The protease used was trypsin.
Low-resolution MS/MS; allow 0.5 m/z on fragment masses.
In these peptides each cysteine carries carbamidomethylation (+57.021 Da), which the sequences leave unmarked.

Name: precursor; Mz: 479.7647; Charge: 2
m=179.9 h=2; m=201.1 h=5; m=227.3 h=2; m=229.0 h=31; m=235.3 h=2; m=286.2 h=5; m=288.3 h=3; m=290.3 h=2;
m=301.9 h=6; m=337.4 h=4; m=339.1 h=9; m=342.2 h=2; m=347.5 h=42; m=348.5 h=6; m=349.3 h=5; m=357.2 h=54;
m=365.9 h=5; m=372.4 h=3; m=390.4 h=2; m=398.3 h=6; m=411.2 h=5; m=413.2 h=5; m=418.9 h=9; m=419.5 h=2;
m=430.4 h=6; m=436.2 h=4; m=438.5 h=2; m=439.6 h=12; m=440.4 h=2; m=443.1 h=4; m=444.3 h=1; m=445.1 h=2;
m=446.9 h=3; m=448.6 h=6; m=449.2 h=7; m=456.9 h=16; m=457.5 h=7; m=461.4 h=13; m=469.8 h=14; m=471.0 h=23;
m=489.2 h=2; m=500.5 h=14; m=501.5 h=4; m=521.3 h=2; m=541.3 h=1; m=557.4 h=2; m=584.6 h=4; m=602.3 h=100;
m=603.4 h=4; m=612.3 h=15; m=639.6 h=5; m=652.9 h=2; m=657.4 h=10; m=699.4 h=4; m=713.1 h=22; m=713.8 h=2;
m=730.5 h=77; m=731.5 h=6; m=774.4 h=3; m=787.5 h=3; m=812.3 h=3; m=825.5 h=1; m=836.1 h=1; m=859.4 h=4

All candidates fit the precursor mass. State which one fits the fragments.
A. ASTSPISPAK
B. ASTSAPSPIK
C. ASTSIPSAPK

The answer is B.

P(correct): 0.90
Annotation:
y3: 357.2
y6: 612.3
b7: 602.3
b9: 812.3
y3-H2O: 339.1
p-H2O++: 471.0
b7 M+1: 603.4